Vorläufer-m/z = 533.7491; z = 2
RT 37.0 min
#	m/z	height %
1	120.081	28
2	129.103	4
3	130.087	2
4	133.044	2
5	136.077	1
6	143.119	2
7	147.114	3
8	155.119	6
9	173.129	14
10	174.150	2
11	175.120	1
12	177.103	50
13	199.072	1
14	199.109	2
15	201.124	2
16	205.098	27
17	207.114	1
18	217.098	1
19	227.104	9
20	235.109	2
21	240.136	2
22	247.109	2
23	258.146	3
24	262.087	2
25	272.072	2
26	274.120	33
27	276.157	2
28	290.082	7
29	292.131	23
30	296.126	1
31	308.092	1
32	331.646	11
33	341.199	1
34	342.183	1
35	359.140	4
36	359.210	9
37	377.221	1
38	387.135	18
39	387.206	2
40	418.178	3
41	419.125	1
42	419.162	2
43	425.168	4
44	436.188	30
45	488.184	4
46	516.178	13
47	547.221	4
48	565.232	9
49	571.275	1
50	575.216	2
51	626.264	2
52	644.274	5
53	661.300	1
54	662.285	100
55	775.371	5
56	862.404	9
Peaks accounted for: y1 (147.11); y2 (276.16); y3 (436.19); y4 (565.23); y5 (662.29); y5++ (331.65); y6 (775.37); y7 (862.40); b2 (205.10); b3 (292.13); y1-H2O (129.10); y1-NH3 (130.09); y2-H2O (258.15); y3-H2O (418.18); y3-NH3 (419.16); y4-H2O (547.22); y5-H2O (644.27); b3-H2O (274.12); b4-H2O (387.21); a2 (177.10); internal SI-CO (173.13); internal PE-CO (199.11); internal SI (201.12); internal FS-CO (207.11); internal FS-H2O (217.10); internal PE (227.10); internal FS (235.11); internal EC(+57.02)-CO (262.09); internal EC(+57.02)-H2O (272.07); internal EC(+57.02) (290.08); internal PEC(+57.02) (387.14); internal EC(+57.02)Q(+0.98) (419.13); internal PEC(+57.02)Q(+0.98) (516.18); imm F (120.08); imm C(cam) (133.04)
Shortlist:
1. GFSIPEC(+57.02)Q(+0.98)K (secure, 99%)
Modifications: carbamidomethylation on C7 and deamidation on Q8; Chemical formula: C46H71N11O16S; Monoisotopic mass: 1065.4801 Da; Precursor mass error: +3.3 ppm; Explained intensity: 90%; Organism: Homo sapiens; Observed mass: 1065.484 Da; Order not fixed by the main ion series: G1-F2

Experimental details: Sample from Homo sapiens. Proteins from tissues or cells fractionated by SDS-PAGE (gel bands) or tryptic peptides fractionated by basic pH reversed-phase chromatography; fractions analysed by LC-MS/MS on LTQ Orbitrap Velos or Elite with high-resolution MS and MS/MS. Conditions of this sample: clinical group: histologically normal; time: adult; material: heart; extract: basic reversed-phase peptide fractionation; method: basic reversed-phase fractionation, LTQ Orbitrap Velos; fraction: 15. Protein digestion was performed with trypsin. The technique used to fragment the peptides was HCD.